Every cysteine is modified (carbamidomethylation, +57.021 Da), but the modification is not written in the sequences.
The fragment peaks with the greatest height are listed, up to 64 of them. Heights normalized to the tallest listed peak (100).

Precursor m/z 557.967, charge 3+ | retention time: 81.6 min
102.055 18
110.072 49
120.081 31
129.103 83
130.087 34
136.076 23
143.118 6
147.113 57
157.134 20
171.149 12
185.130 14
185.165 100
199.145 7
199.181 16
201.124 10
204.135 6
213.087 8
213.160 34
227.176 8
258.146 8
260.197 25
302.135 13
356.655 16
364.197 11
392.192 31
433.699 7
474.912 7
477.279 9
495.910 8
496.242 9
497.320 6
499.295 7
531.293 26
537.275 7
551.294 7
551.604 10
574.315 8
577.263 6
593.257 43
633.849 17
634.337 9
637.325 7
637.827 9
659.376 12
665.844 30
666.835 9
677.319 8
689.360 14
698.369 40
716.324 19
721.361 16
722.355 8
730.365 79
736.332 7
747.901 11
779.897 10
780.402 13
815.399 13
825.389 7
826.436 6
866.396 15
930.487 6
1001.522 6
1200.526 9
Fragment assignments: 102.055 Imm-E | 129.103 y1-18 | 130.087 y1-17 | 147.113 y1 | 185.165 a2 | 213.160 b2 | 260.197 y2 | 499.295 y9-64(2+) | 531.293 y9(2+) | 665.844 y12(2+) | 698.369 y13-64(2+) | 721.361 y13-18(2+) | 730.365 y13(2+) | 747.901 y14-64(2+) | 779.897 y14(2+) | 780.402 y14(2+)+i
Plausible peptides:
#1 LVEGPDVREM(ox)NGVLK (strong)
Elemental formula: C71H122N20O24S
Bond coverage: 6 of 14
Protein: Malonyl-CoA decarboxylase, mitochondrial (MLYCD, O95822)

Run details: The sample was prepared from Homo sapiens. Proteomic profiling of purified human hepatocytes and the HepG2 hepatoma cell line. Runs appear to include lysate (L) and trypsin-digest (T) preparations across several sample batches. Sample details: method: Q Exactive, LC-MS/MS. Protein digestion was performed with trypsin. Fragment ions were generated by HCD.